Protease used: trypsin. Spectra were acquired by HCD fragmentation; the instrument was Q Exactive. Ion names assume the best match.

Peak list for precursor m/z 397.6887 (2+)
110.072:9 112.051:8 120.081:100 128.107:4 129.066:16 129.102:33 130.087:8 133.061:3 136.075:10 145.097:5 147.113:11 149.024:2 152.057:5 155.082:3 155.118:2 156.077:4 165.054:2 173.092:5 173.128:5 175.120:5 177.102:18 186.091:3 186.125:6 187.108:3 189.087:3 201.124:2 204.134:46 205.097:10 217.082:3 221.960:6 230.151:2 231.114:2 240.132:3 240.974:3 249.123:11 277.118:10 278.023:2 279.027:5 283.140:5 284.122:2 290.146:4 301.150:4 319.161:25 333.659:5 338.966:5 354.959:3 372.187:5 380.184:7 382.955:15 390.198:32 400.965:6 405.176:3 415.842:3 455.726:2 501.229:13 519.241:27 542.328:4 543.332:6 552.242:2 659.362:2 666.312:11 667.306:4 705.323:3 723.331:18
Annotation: 120.081 imm. F, 204.134 y2+, 129.102 y1-H2O+, 390.198 y4+, 519.241 y5+, 319.161 y3+, 177.102 internal-GF-CO, 723.331 y7+, 129.066 b2+, 501.229 y5-H2O+, 249.123 internal-FE-CO, 147.113 y1+, 666.312 y6+, 205.097 internal-GF, 277.118 internal-FE, 130.087 y1-NH3+, 186.125 y2-H2O+, 372.187 y4-H2O+, 333.659 y6++, 301.150 y3-H2O+, 405.176 b4+, 705.323 y7-H2O+, 187.108 y2-NH3+
Peptide candidates:
1. AGFEAN(deam)GK (prob. 99%)
Elemental formula: C34H51N9O13
Error: +2.8 ppm
Residues the ladder does not order: none